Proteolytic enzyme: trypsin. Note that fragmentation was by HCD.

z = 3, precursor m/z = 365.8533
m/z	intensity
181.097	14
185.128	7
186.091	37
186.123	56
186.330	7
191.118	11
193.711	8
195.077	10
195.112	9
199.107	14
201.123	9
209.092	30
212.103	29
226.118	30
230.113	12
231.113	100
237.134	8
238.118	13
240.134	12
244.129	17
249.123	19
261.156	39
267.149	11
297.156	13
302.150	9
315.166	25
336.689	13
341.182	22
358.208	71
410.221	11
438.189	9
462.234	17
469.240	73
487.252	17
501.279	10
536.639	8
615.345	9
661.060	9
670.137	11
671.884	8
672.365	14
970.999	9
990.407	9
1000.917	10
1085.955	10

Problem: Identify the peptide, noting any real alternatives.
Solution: EFFGKEPNK
How sure: 99%
Lower-ranked matches: -

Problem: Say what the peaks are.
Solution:
- 244.129: y4²⁺
- 249.123: a2
- 261.156: y2
- 297.156: GKE-H2O internal
- 315.166: GKE internal
- 336.689: y6²⁺
- 341.182: y3-NH3
- 358.208: y3
- 410.221: y7²⁺
- 462.234: FGKE internal
- 469.240: y4-H2O
- 487.252: y4
- 615.345: y5
- 672.365: y6

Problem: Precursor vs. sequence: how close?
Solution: The computed m/z is 365.8538; the error is therefore -1.4 ppm.

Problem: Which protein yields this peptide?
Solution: Chaperone protein DnaK (dnaK, Q8KEP3), residues 348 to 356.